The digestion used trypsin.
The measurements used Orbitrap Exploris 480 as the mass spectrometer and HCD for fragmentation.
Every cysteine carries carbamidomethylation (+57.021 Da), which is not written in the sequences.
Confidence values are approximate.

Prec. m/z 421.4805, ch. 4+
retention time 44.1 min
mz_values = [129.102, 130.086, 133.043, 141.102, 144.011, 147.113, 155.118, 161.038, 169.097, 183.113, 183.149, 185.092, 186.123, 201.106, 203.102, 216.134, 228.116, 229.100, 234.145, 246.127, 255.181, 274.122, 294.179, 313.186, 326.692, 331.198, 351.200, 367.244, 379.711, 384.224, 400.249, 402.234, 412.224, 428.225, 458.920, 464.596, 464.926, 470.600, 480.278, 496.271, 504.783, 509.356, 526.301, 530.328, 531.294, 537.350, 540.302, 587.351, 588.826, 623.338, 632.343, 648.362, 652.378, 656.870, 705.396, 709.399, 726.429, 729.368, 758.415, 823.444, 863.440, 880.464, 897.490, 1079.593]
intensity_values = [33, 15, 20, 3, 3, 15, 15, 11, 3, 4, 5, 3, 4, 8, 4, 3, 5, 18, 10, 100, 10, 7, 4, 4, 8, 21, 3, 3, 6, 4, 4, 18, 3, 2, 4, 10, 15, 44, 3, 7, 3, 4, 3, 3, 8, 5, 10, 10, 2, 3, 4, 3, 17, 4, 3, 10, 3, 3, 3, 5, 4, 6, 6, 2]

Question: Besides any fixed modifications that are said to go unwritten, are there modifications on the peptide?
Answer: No, none.

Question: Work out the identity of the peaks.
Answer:
- y1 +K, 147.11
- y2 +S, 234.15
- y3 +P, 331.20
- y4 +A, 402.23
- y5 +K, 530.33
- y6 +G, 587.35
- y6++, 294.18
- y7++ +N, 351.20
- y8 +G, 758.42
- y8++, 379.71
- y13++, 656.87
- y14++ +P, 705.40
- y14+++, 470.60
- b2 +CL, 274.12
- y1-H2O, 129.10
- y1-NH3, 130.09
- y2-H2O, 216.13
- y3-H2O, 313.19
- y4-H2O, 384.22
- y13-NH3++, 648.36
- b5-NH3, 623.34
- a1, 133.04
- a2, 246.13
- internal-AP-CO, 141.10
- internal-AP, 169.10
- internal-PS, 185.09
- internal-GK, 186.12
- internal-PIR, 367.24
- internal-PIRGI, 537.35
- internal-PIRGID, 652.38

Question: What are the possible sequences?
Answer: CLPIRGIDGNGKAPSK
Reliability: secure
Alternative assignments: -

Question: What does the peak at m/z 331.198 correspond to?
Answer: m/z 331.198 corresponds to y3, i.e. the last 3 residues (PSK), charge 1+.

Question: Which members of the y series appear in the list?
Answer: y1, y2, y3, y4, y5, y6, y7, y8, y13 and y14.

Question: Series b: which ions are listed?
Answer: b2.

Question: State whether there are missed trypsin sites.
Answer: Missed cleavage count: 2; located after R5 and K12.